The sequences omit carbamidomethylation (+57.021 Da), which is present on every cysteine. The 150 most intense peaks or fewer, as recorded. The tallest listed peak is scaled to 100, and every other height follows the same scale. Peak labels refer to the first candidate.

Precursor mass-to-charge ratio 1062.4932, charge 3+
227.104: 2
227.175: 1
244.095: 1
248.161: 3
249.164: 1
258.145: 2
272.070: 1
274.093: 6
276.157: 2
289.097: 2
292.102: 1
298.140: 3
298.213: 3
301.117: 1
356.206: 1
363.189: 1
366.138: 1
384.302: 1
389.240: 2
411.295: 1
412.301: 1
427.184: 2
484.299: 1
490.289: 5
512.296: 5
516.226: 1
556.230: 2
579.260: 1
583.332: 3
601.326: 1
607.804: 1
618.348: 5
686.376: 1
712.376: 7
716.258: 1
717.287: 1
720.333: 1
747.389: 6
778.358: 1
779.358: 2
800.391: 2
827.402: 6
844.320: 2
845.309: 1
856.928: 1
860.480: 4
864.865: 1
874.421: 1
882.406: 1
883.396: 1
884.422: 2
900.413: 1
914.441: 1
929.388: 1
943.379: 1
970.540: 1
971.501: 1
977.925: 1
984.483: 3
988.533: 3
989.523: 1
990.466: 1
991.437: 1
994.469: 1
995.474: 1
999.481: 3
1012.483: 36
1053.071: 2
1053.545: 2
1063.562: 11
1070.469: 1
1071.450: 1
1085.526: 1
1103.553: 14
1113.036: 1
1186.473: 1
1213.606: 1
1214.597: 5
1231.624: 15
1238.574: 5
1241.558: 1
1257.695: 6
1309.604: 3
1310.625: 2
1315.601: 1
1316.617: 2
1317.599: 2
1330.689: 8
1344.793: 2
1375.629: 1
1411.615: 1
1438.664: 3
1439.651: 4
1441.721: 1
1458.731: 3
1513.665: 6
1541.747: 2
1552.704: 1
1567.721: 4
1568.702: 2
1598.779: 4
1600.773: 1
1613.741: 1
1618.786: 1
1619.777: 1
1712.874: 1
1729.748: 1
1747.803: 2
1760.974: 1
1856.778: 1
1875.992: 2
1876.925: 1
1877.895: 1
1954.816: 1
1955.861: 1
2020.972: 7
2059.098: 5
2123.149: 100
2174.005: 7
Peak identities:
276.157  y2 +EK
389.240  y3 +L
490.289  y4 +T
618.348  y5 +Q
747.389  y6 +E
860.480  y7 +L
988.533  y8 +Q
1103.553  y9 +D
1231.624  y10 +Q
1330.689  y11 +V
1458.731  y12 +Q
1618.786  y13 +C
1747.803  y14 +E
874.421  y14++
2174.005  y18
356.206  b3 +RAQ
512.296  b5 +GV
583.332  b6 +A
712.376  b7 +E
827.402  b8 +N(deam)
884.422  b9 +G
1012.483  b10 +Q
1238.574  b12 +PE
1309.604  b13 +A
1438.664  b14 +E
1567.721  b15 +E
977.925  b18++ +CQV
258.145  y2-H2O
601.326  y5-NH3
971.501  y8-NH3
1213.606  y10-H2O
1214.597  y10-NH3
607.804  y10-NH3++
1441.721  y12-NH3
1600.773  y13-H2O
994.469  b10-H2O
484.299  a5
984.483  a10
227.104  internal-PE
244.095  internal-QD
289.097  internal-CQ
298.140  internal-PEA
301.117  internal-N(deam)GQ
427.184  internal-PEAE
516.226  internal-CQVQ
556.230  internal-PEAEE
716.258  internal-PEAEEC
1619.777  y13 isotope
What it could be:
1. RAQGVAEN(deam)GQPEAEECQVQDQLEQTLEK	firm
Elemental formula: C129H209N39O53S | Calculated monoisotopic mass: 3184.4579 Da | Bond coverage: 22 of 27 | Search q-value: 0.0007 | Organism: Danio rerio | Neutral mass: 3184.458 Da | Order not fixed by the main ion series: R1-Q3, G4-V5, P11-E12, E27-K28

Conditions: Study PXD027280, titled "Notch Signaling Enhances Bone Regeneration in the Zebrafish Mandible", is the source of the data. Biological source: Danio rerio. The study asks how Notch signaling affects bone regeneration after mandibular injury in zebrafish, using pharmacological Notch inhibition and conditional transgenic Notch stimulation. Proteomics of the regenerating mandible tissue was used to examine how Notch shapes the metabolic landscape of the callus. Sample details: material: regenerating mandible tissue. Enzyme: trypsin. Run on Q Exactive HF. Fragment m/z values are singly charged equivalents where a charge could be assigned, and as recorded otherwise.